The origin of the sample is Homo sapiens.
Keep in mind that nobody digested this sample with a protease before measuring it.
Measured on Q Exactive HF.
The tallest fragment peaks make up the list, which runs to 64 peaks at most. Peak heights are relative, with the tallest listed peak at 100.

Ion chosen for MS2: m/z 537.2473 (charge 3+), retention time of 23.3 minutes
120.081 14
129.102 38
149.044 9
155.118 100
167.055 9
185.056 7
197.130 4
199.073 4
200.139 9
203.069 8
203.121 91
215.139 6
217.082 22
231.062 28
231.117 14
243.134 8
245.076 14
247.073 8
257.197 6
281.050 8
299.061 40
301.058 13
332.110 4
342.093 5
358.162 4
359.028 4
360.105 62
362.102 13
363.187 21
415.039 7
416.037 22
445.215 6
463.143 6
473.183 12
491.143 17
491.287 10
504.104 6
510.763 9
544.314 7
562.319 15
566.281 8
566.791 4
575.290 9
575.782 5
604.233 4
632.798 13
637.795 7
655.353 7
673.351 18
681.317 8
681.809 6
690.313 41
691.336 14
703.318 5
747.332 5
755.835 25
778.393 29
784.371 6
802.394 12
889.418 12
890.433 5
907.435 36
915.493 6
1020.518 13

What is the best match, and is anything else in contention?
VMDDEIESEAKKES (99%)

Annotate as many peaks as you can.
| m/z | ion |
|---|---|
| 200.139 | internal AK |
| 203.069 | internal DD-CO |
| 203.121 | a2 |
| 215.139 | internal EI-CO |
| 217.082 | y2-H2O |
| 231.062 | internal DD |
| 231.117 | b2 |
| 243.134 | internal EI |
| 245.076 | internal DE |
| 247.073 | internal MD |
| 257.197 | internal KK |
| 342.093 | internal DDE-H2O |
| 358.162 | internal DEI |
| 360.105 | internal DDE |
| 362.102 | internal MDD |
| 363.187 | y3 |
| 445.215 | y8-H2O++ |
| 473.183 | internal DDEI |
| 491.143 | internal MDDE |
| 491.287 | y4 |
| 510.763 | y9++ |
| 544.314 | y5-H2O |
| 562.319 | y5 |
| 566.281 | y10-H2O++ |
| 566.791 | y10-H2O++ isotope |
| 575.290 | y10++ |
| 575.782 | y10++ isotope |
| 632.798 | y11++ |
| 673.351 | y6-H2O |
| 690.313 | y12++ |
| 755.835 | y13++ |
| 778.393 | y7 |
| 889.418 | y8-H2O |
| 890.433 | y8-H2O isotope |
| 907.435 | y8 |
| 1020.518 | y9 |